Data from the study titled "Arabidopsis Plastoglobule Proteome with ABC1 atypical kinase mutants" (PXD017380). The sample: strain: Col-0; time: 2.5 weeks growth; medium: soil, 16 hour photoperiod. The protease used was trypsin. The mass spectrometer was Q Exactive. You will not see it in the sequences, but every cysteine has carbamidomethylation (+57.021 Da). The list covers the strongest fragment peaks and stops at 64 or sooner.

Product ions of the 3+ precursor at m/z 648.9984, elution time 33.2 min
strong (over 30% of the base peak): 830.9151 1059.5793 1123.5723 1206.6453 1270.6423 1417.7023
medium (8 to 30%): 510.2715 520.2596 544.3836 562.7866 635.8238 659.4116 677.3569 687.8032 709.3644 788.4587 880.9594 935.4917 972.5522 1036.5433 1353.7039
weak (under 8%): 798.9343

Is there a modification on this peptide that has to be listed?
Affirmative: oxidation on M11.

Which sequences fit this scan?
  NAVGSVFFSTM(ox)EDGKIVK (0.99)

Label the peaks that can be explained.
- 510.2715: b6-H2O+
- 544.3836: y5+
- 635.8238: y11++
- 659.4116: y6+
- 677.3569: y12-CH4SO++
- 709.3644: y12++
- 788.4587: y7+
- 830.9151: y15++
- 935.4917: y8+
- 1036.5433: y9+
- 1059.5793: y10-CH4SO+
- 1123.5723: y10+
- 1206.6453: y11-CH4SO+
- 1270.6423: y11+
- 1353.7039: y12-CH4SO+
- 1417.7023: y12+

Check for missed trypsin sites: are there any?
1 in total, after K15.

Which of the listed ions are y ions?
y5, y6, y7, y8, y9, y10, y11, y12 and y15.

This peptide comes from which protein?
Phytyl ester synthase 1, chloroplastic (PES1, Q9ZVN2), residues 419 to 436.